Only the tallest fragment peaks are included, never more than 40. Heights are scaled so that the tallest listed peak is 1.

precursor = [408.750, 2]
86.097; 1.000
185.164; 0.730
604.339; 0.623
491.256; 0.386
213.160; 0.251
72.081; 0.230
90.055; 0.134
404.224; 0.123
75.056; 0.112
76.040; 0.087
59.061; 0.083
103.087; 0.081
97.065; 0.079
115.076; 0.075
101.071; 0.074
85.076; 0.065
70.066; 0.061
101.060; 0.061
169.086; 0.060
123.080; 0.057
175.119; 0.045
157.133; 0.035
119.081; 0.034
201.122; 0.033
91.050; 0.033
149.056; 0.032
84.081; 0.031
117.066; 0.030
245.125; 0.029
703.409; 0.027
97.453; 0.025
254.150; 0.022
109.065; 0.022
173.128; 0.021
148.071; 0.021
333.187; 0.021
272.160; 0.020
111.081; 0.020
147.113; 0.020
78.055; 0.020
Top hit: LVISAASR [0.99]
Neutral mass: 815.485 Da
Marked peaks:
175.119	y1
333.187	y3
404.224	y4
491.256	y5
604.339	y6
703.409	y7
213.160	b2
245.125	y2-NH3
185.164	a2
173.128	IS-CO internal
201.122	IS internal
254.150	ISA-H2O internal
272.160	ISA internal
72.081	imm V
86.097	imm L/I

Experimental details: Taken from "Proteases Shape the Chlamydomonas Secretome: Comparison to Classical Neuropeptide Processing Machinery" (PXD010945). The biological source of the sample is Chlamydomonas reinhardtii. Conditions of this sample: material: soluble secretome of mating gametes; extract: SDS-PAGE gel slice, tryptic digest. The proteins underwent trypsin digestion. MS used: Orbitrap Fusion.